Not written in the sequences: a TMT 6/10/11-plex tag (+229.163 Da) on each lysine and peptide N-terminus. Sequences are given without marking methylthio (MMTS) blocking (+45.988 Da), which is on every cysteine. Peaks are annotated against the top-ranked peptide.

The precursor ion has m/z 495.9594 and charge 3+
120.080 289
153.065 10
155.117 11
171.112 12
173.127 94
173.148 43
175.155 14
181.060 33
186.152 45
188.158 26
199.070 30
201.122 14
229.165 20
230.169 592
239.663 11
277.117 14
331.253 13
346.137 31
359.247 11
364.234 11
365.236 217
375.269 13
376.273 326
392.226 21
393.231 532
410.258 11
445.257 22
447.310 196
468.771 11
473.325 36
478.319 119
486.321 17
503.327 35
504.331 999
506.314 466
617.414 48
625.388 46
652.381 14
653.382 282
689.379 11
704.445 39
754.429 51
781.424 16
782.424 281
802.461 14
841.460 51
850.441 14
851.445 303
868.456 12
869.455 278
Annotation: 376.273 [y1 +K], 447.310 [y2 +A], 504.331 [y3 +G], 617.414 [y4 +I], 704.445 [y5 +S], 393.231 [b1 +Y], 506.314 [b2 +I], 653.382 [b3 +F], 782.424 [b4 +E], 869.455 [b5 +S], 359.247 [y1-NH3], 486.321 [y3-H2O], 851.445 [b5-H2O], 365.236 [a1], 478.319 [a2], 625.388 [a3], 754.429 [a4], 841.460 [a5], 171.112 [IG internal], 173.127 [SI-CO internal], 201.122 [SI internal], 277.117 [FE internal], 120.080 [Imm-F], 230.169 [intact tag]
First choice: YIFESIGAK - 0.99
Explained intensity: 91%
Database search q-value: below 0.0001
Protein: Myosin-binding protein C, cardiac-type (Mybpc3, P56741)
Protein positions: 410-418
Observed mass: 1484.856 Da
Order not fixed by the main ion series: none

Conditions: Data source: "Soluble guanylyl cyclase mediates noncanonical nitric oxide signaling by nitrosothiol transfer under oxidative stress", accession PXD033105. Species in the dataset: Mus musculus and Rattus norvegicus. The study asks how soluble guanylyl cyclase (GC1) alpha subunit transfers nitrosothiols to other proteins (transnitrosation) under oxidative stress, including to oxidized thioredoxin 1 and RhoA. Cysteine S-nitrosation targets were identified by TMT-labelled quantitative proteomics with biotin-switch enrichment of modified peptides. Digestion was done with trypsin. The experiment used Q Exactive HF as its mass spectrometer.